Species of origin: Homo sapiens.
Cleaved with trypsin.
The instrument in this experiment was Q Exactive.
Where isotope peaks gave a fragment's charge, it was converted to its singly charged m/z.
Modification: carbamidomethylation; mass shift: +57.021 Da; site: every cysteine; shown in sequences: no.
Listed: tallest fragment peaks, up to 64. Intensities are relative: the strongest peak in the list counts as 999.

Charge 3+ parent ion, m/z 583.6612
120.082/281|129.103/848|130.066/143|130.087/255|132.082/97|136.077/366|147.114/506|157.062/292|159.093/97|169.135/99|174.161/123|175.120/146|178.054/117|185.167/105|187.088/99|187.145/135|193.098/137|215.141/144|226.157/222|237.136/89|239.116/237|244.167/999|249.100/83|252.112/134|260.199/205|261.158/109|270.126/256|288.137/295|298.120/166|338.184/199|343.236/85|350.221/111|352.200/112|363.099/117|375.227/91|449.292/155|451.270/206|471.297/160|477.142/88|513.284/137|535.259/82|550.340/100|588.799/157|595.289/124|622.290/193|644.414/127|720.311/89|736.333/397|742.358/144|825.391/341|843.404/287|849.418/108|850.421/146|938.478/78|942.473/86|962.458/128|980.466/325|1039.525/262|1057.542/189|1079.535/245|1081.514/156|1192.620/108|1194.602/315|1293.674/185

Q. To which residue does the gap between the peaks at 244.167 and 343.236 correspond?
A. The observed gap, 99.069, agrees with the residue mass of valine (V), 99.068.

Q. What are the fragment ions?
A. 120.082 Imm-F, 129.103 y1-H2O, 130.087 y1-NH3, 147.114 y1, 187.145 a2, 215.141 b2, 226.157 y2-H2O, 244.167 y2, 338.184 THV internal, 343.236 y3, 350.221 HVI internal, 352.200 b3, 449.292 HVIV internal, 451.270 ITHV internal, 588.799 b10-H2O++, 595.289 b5, 742.358 b6, 825.391 b7-H2O, 843.404 b7, 938.478 b8-H2O, 1039.525 b9-H2O, 1057.542 b9, 1194.602 b10, 1293.674 b11

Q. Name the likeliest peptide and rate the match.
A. LTHNEFTITHVIVPK
Confidence: near certain

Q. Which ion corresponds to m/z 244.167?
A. The signal at m/z 244.167 is annotated y2: the last 2 residues (PK), charge 1+.